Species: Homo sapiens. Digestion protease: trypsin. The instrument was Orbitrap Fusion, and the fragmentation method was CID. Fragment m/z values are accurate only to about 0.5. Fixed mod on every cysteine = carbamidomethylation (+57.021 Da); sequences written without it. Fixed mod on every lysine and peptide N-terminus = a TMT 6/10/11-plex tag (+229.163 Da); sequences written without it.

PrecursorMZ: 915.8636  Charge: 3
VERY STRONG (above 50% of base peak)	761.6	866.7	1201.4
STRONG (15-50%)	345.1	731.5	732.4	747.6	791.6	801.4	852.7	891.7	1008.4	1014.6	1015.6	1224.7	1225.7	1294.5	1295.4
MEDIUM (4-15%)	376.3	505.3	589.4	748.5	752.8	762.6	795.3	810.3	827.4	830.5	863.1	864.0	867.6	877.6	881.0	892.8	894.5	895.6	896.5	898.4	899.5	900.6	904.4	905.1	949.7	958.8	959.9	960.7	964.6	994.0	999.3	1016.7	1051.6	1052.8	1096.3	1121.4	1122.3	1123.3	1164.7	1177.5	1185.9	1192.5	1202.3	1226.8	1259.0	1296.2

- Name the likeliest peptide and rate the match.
  DPLSANHSLKPLPSVPEEK [0.99]

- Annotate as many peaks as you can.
  m/z 376.3: y1
m/z 505.3: y2
m/z 731.5: y4
m/z 830.5: y5
m/z 1014.6: y7
m/z 1224.7: y9
m/z 791.6: y10^2
m/z 891.7: y12^2
m/z 1096.3: y16^2
m/z 1201.4: y18^2
m/z 345.1: b1
m/z 827.4: b6
m/z 964.6: b7
m/z 1051.6: b8
m/z 1164.7: b9
m/z 761.6: b10^2
m/z 866.7: b12^2
m/z 958.8: b14^2
m/z 1121.4: b17^2
m/z 1185.9: b18^2
m/z 949.7: b14-H2O^2
m/z 999.3: b15-H2O^2
m/z 1008.4: b15^2 or y14-H2O^2
m/z 732.4: y4 13C
m/z 1015.6: y7 13C
m/z 1225.7: y9 13C

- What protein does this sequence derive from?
  Serine/threonine-protein kinase PAK 2 (PAK2, Q13177), residues 29 to 47.

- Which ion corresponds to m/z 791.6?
  Ion: y10^2. m/z: 791.6. Corresponds to the last 10 residues (KPLPSVPEEK), charge 2+.